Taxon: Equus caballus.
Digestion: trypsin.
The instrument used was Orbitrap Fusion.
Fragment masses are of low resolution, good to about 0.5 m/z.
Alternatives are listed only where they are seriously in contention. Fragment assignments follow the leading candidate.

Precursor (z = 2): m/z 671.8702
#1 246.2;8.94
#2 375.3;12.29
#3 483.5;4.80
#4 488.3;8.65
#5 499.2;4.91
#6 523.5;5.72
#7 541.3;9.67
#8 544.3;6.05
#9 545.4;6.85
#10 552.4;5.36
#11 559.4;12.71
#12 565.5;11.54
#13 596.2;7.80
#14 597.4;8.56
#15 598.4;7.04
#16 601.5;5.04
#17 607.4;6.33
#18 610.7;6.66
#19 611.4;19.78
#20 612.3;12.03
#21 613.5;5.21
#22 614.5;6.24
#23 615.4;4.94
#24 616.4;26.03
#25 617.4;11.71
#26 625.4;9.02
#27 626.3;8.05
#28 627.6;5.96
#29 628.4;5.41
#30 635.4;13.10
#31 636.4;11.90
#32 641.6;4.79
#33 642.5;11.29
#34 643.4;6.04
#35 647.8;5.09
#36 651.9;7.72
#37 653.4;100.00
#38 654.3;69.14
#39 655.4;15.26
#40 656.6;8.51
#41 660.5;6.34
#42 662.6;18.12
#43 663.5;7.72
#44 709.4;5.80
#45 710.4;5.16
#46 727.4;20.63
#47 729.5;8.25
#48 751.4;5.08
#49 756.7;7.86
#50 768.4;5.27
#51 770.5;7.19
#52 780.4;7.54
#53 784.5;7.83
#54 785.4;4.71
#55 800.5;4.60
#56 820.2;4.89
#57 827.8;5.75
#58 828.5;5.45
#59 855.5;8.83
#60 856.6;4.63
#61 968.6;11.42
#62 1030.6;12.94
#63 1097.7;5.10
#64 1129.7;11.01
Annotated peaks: 246.2 y(2)+, 375.3 y(3)+, 488.3 y(4)+, 541.3 y(5)-H2O+, 559.4 y(5)+, 565.5 y(11)++, 597.4 b(6)-NH3+, 614.5 b(6)+, 616.4 y(6)+, 617.4 y(6)+ isotope, 709.4 b(7)-H2O+, 727.4 b(7)+, 729.5 y(7)+, 784.5 b(8)+, 785.4 b(8)+ isotope, 800.5 y(8)+, 855.5 b(9)+, 856.6 b(9)+ isotope, 968.6 b(10)+, 1030.6 y(10)+, 1097.7 b(11)+, 1129.7 y(11)+
Rank 1: NVVTEALGALEAR
Match probability: 99%
Other possibilities: none close
Mods: none
Mass error: +0.5 ppm
Explained intensity: 32%
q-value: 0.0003
From protein: Receptor expression-enhancing protein 6 (A0A3Q2HUQ2)
Organism: Equus caballus
Residues the ladder does not order: N1-V2, T4-E5, A12-R13